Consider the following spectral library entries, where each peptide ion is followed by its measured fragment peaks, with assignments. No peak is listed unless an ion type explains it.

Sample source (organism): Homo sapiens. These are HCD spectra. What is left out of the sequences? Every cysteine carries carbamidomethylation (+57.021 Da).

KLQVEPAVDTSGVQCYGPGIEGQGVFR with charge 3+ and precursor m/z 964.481
1116.579, 100 [y11]; 1059.558, 82 [y10]; 792.399, 65 [y7]; 663.358, 56 [y6]; 598.356, 40 [b5]; 1279.641, 39 [y12]; 1439.679, 37 [y13]; 962.507, 25 [y9]; 478.277, 25 [y4]; 530.283, 25 [y10^2]
865.516, 24 [b8]; 1324.714, 23 [b13]; 1225.643, 23 [b12]; 1567.719, 22 [y14]; 766.445, 20 [b7]; 980.536, 18 [b9]; 558.791, 17 [y11^2]; 905.492, 16 [y8]; 175.119, 16 [y1]; 604.322, 16 [b12-H2O^2]
268.166, 14 [internal PAV]; 383.193, 14 [internal PAVD]; 322.189, 13 [y2]; 136.076, 12 [immonium Y]; 155.082, 11 [internal GP]; 1207.639, 11 [b12-H2O]; 469.311, 9 [b4]
Match confidence: 99%

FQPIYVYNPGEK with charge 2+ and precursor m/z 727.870
1179.608, 100 [y10]; 969.470, 92 [y8]; 120.081, 90 [immonium F]; 136.076, 70 [immonium Y]; 183.150, 53 [internal PI-CO]; 276.135, 50 [b2]; 430.230, 42 [y4]; 590.308, 37 [y10^2]; 707.338, 34 [y6]; 211.145, 32 [internal PI]
806.406, 29 [y7]; 259.109, 22 [b2-NH3]; 374.208, 20 [internal PIY]; 544.280, 16 [y5]; 1082.561, 14 [y9]; 473.279, 9 [internal PIYV]; 750.382, 8 [internal PIYVYN]; 129.103, 8 [y1-H2O]
Match confidence: 99%

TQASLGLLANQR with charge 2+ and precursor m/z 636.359
771.451, 100 [y7]; 1042.605, 97 [y10]; 230.115, 70 [b2]; 971.568, 56 [y9]; 601.345, 33 [y5]; 488.260, 28 [y4]; 884.535, 28 [y8]; 301.152, 25 [b3]; 714.427, 19 [y6]; 417.221, 13 [y3]
370.175, 12 [b4-H2O]; 388.183, 9 [b4]; 483.257, 7 [b5-H2O]; 175.120, 6 [y1]; 1025.587, 5 [y10-NH3]; 212.104, 3 [b2-H2O]; 200.103, 3 [internal QA]; 202.120, 2 [a2]; 283.141, 2 [b3-H2O]; 540.276, 2 [b6-H2O]
1024.594, 2 [y10-H2O]; 558.292, 2 [b6]; 1153.630, 2 [y11-NH3]; 303.179, 2 [y2]; 754.421, 2 [y7-NH3]
Match confidence: 99%

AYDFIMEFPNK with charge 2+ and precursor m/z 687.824
207.113, 100 [a2]; 765.361, 72 [y6]; 350.135, 72 [b3]; 136.076, 64 [immonium Y]; 358.209, 61 [y3]; 505.280, 48 [y4]; 878.441, 41 [y7]; 235.107, 40 [b2]; 1140.541, 35 [y9]; 634.323, 14 [y5]
279.098, 12 [internal YD]; 120.081, 11 [immonium F]; 1025.531, 10 [y8]; 147.112, 8 [y1]; 261.157, 8 [y2]; 212.103, 8 [internal PN]
Match confidence: 99%

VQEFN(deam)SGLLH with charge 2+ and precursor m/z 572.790
917.449, 100 [y8]; 228.138, 81 [b2]; 156.079, 73 [y1]; 526.307, 44 [y5]; 211.110, 41 [b2-NH3]; 269.165, 39 [y2]; 120.083, 20 [immonium F]; 514.259, 19 [y9-H2O^2]; 641.336, 19 [y6]; 357.183, 17 [b3]
1028.478, 15 [y9-NH3]; 200.142, 9 [a2]; 258.114, 8 [internal QE]; 110.074, 8 [immonium H]
Match confidence: 99%